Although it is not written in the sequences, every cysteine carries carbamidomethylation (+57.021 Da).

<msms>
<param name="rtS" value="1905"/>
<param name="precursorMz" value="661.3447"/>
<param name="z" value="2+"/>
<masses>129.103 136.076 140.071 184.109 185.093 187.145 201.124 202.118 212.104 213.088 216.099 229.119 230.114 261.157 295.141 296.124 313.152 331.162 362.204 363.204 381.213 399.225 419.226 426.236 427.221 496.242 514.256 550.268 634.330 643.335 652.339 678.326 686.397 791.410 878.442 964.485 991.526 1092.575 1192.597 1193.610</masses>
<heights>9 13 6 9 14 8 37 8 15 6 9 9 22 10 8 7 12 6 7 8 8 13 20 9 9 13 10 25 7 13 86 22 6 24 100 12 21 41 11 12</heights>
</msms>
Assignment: QTTISLQMGTNK
Confidence: 99%
Chemical formula: C54H96N16O20S; Error: +3.1 ppm; Intensity explained: 74%; Stretches of unproven order: Q1-T2, N11-K12
Matched peaks:
y1-H2O	129.103
int IS	201.124
a2	202.118
b2-H2O	212.104
b2-NH3	213.088
int TN	216.099
b2	230.114
y2	261.157
b3-H2O	313.152
b3	331.162
y3	362.204
y4	419.226
b4-H2O	426.236
b4-NH3	427.221
b5-NH3	514.256
y5	550.268
precursor-H2O²⁺	652.339
y6	678.326
y7	791.410
y8	878.442
y9	991.526
y10	1092.575

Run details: Species of origin: Homo sapiens. The data were collected using HCD fragmentation.